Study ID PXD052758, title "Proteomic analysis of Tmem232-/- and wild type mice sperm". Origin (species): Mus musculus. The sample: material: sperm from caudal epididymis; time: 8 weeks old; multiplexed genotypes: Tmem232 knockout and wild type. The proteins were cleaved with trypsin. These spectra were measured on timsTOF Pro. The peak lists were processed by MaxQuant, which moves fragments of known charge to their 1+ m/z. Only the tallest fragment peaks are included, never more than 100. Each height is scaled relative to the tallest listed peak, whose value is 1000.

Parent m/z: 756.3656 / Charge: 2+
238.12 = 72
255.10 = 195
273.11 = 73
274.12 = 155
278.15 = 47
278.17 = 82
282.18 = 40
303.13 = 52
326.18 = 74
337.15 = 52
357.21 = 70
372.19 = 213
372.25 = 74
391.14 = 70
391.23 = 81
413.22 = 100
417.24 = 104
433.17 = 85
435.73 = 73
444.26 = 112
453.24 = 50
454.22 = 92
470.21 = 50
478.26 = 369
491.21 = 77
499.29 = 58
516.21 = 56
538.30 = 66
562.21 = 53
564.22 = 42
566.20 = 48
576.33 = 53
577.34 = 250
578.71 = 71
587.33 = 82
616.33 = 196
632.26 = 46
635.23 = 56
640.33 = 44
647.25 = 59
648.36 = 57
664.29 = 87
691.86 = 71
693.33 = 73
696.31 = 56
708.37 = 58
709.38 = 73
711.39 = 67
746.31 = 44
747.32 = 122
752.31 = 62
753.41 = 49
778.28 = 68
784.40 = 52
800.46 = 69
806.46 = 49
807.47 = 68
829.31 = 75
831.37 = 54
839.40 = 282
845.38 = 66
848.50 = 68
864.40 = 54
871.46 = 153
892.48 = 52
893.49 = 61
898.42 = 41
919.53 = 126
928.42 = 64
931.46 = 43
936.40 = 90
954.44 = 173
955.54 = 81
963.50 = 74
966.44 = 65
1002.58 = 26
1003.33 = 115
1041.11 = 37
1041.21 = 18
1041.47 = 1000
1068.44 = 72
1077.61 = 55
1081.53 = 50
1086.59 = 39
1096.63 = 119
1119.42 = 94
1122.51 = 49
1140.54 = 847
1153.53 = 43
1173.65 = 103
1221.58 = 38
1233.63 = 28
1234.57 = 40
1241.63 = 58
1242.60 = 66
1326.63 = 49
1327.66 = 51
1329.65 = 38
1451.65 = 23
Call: ANSVVSDMMVSIMK [high, 99%]
PTMs: none | Monoisotopic mass: 1510.7194 Da | Precursor mass error: -1.8 ppm | Backbone bonds with an ion: 11 of 13 | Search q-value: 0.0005 | From protein: A-kinase anchor protein 3 (Akap3, O88987) | Organism: Mus musculus | Neutral mass: 1510.717 Da | Specificity: one end was not made by the enzyme | Order not shown by the fragments: A1-N2, M13-K14
Ions assigned:
* 255.10 = b3-H2O
* 273.11 = b3
* 278.15 = y2
* 372.19 = b4
* 391.23 = y3
* 433.17 = internal VSDM
* 453.24 = b5-H2O
* 454.22 = b5-NH3
* 478.26 = y4
* 577.34 = y5
* 708.37 = y6
* 839.40 = y7
* 954.44 = y8
* 1041.47 = y9
* 1122.51 = y10-H2O
* 1140.54 = y10
* 1221.58 = y11-H2O
* 1234.57 = b12
* 1326.63 = y12